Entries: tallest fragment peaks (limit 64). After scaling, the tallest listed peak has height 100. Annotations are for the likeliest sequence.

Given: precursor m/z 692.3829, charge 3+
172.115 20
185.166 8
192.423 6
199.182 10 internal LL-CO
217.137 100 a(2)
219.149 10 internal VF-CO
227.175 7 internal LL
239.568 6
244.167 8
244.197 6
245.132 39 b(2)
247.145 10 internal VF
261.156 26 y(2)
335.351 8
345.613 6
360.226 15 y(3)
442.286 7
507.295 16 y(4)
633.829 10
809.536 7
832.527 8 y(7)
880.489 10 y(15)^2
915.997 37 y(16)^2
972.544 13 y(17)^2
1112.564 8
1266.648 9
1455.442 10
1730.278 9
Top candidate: MLAEDELRDAVLLVFVNK (probable)
Mods: none; Molecular formula: C93H155N23O28S; Theoretical neutral mass: 2074.1133 Da; Error: +6.6 ppm; Intensity explained: 70%; Bonds covered: 7 of 17; Taxon: Mus musculus; Residues whose order the peaks leave open: E4-V11, L12-V14, N17-K18

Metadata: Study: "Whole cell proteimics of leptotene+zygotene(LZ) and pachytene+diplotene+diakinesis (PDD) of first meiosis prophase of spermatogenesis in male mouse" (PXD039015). The sample material stems from Mus musculus. The protease used was trypsin. Measured on Q Exactive Plus (HCD).